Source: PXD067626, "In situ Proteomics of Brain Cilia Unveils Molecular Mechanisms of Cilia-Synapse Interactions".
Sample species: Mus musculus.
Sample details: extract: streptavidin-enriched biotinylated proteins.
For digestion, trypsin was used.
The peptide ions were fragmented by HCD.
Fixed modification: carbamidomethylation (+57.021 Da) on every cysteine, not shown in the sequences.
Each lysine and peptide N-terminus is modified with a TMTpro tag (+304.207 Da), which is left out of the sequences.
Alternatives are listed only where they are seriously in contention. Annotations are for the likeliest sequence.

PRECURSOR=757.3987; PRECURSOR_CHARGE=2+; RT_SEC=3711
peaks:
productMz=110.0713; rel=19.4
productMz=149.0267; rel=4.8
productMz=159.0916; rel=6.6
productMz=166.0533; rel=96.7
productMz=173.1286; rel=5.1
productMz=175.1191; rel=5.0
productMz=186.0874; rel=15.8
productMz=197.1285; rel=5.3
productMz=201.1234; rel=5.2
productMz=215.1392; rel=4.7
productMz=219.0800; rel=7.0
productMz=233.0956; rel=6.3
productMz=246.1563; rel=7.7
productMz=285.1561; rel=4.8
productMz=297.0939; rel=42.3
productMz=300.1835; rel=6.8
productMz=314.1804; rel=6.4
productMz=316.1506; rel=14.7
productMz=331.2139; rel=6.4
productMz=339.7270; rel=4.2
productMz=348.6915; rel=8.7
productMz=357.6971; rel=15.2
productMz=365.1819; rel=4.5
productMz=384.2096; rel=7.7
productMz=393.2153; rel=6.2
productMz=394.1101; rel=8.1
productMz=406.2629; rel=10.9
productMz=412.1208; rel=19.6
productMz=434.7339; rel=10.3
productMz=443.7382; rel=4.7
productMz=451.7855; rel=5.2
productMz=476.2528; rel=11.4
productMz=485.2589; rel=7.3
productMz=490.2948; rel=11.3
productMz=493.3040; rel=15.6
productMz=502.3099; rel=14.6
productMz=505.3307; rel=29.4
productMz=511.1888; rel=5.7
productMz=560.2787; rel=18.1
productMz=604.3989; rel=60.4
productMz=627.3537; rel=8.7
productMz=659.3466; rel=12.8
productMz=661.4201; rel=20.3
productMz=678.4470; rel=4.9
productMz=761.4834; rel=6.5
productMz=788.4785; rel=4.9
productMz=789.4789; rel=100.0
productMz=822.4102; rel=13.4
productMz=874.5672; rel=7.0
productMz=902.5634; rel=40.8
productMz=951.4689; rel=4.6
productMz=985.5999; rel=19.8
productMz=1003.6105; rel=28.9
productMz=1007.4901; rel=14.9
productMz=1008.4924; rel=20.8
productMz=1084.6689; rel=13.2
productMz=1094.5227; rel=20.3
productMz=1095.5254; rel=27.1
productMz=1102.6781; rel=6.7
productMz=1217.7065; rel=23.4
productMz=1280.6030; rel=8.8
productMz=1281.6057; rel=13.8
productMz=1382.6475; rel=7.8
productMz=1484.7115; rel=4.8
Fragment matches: 166.0533 y1 +M(ox); 297.0939 y2 +M; 412.1208 y3 +D; 511.1888 y4 +V; 406.2629 b1 +T; 505.3307 b2 +V; 604.3989 b3 +V; 661.4201 b4 +G; 789.4789 b5 +Q; 902.5634 b6 +I; 1003.6105 b7 +T; 1102.6781 b8 +V; 1217.7065 b9 +D; 233.0956 y2-64; 394.1101 y3-18; 985.5999 b7-18; 1084.6689 b8-18; 761.4834 a5; 874.5672 a6; 173.1286 internal TV-28; 186.0874 internal GQ; 197.1285 internal IT-18; 201.1234 internal TV; 215.1392 internal IT; 285.1561 internal VGQ; 316.1506 internal TVD
Best hit: TVVGQITVDMM(ox) (confident)
Modifications: oxidation on M11
Molecular formula: C58[13C]7H113N13[15N]2O21S2
Explained intensity: 61%
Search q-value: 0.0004
Neutral mass: 1512.783 Da
Termini: one end was not made by the enzyme
Order taken from the database: none